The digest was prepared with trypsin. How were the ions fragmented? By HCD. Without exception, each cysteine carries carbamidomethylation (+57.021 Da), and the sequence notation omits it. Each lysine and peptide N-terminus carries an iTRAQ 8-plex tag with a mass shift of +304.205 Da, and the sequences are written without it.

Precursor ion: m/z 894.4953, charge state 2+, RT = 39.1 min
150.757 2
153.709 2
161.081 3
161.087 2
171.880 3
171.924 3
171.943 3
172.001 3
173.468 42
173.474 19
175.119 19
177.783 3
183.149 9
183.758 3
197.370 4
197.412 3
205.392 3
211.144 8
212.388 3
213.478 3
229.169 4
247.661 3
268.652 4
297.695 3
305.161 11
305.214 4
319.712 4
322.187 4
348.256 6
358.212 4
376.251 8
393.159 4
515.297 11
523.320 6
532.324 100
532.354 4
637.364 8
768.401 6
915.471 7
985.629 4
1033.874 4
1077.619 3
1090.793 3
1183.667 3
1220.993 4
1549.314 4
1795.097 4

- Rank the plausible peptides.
  #1 AFNMFILDPIFR - near certain

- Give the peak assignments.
  175.119 = y1, 322.187 = y2, 532.324 = y4, 376.251 = b1, 523.320 = b2, 637.364 = b3, 768.401 = b4, 915.471 = b5, 305.161 = y2-NH3, 515.297 = y4-NH3, 348.256 = a1, 183.149 = internal PI-CO, 211.144 = internal PI, 358.212 = internal PIF, 393.159 = internal FNM, 305.214 = cleaved tag

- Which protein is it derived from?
  Elongation factor 2 (EFT1, P32324), residues 272 to 283.

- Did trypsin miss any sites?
  It has none.